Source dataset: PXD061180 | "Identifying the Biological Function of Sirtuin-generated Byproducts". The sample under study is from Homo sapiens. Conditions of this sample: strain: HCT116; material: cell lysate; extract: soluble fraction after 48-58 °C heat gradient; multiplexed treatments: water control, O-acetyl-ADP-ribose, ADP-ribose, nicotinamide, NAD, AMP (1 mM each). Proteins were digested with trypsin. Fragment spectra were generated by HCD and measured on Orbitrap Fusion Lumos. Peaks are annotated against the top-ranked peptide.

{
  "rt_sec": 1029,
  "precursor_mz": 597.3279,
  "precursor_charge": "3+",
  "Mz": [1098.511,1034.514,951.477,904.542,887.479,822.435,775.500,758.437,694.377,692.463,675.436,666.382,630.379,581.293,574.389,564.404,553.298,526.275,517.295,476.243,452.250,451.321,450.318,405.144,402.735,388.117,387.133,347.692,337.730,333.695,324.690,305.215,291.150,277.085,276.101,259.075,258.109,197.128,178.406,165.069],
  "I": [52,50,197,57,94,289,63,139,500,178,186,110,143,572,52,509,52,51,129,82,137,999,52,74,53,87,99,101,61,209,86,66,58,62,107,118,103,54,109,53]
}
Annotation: {"y1 +K(+304.21)": 451.321, "y2 +L": 564.404, "y3 +Q": 692.463, "b1 +(+304.21)-M(+15.99)": 452.250, "b2 +E": 581.293, "b3 +L": 694.377, "b4 +Q": 822.435, "b5 +E": 951.477, "b6 +M(+15.99)": 1098.511, "y3-NH3": 675.436, "y4-CH4SO": 775.500, "y5-CH4SO": 904.542, "b2-CH4SO": 517.295, "b3-CH4SO": 630.379, "b4-CH4SO": 758.437, "b5-CH4SO": 887.479, "b6-CH4SO": 1034.514, "a2": 553.298, "a3": 666.382, "internal QE": 258.109, "internal EM(+15.99)-H2O": 259.075, "internal M(+15.99)Q": 276.101, "internal EM(+15.99)": 277.085, "internal QEM(+15.99)-H2O": 387.133, "internal QEM(+15.99)": 405.144, "tag ion": 305.215}
Peptide candidates:
1. (+304.21)-M(+15.99)ELQEM(+15.99)QLK(+304.21) - 0.50
2. (+304.21)-M(+15.99)EIQEM(+15.99)QLK(+304.21) - 0.50
These differ only by I and L, which have the same mass.
Precursor neutral mass: 1788.962 Da